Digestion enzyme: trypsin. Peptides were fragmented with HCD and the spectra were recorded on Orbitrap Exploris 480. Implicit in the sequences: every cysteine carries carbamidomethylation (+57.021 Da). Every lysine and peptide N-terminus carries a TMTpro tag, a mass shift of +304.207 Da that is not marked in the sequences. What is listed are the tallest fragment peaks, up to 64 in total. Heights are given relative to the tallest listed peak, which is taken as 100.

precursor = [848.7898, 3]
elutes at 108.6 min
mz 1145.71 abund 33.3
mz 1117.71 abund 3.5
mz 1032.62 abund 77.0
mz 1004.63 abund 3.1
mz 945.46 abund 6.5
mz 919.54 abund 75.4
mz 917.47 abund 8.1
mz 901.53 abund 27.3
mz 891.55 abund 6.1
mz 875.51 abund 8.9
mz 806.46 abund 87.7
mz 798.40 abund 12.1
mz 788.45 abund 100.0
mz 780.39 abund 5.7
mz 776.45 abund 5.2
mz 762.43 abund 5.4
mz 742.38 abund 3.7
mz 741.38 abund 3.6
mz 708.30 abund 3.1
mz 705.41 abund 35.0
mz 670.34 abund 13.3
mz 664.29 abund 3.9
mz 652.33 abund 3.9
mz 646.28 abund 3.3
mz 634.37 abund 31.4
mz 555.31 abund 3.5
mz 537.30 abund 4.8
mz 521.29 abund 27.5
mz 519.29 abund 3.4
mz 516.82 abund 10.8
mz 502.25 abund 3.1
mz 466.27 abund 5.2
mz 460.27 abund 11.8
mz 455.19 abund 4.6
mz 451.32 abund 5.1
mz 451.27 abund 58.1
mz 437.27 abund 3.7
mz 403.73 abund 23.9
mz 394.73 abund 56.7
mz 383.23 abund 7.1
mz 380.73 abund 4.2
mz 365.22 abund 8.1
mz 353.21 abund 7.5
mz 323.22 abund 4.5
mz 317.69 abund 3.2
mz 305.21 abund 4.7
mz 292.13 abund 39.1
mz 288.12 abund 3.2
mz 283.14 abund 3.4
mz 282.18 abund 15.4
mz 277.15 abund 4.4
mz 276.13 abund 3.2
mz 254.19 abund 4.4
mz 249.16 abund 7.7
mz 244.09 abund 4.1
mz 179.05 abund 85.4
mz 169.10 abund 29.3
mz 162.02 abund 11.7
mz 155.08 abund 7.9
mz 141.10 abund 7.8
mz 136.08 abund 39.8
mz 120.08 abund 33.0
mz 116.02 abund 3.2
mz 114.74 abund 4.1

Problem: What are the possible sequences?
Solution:
1. TDIATLLIPAITTADAGFYLC, confident

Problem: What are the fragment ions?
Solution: y1 +C = 179.05 | y2 +L = 292.13 | y3 +Y = 455.19 | b2 +TD = 521.29 | b3 +I = 634.37 | b4 +A = 705.41 | b5 +T = 806.46 | b6 +L = 919.54 | b7 +L = 1032.62 | b8 +I = 1145.71 | b5-H2O = 788.45 | b6-H2O = 901.53 | a6 = 891.55 | a7 = 1004.63 | a8 = 1117.71 | internal PA-CO = 141.10 | internal PA = 169.10 | internal DAG = 244.09 | internal YL-CO = 249.16 | internal AGF = 276.13 | internal YL = 277.15 | internal IPA = 282.18 | internal TAD = 288.12 | internal PAIT = 383.23 | internal PAITTA = 555.31 | imm. F = 120.08 | imm. Y = 136.08 | tag ion = 305.21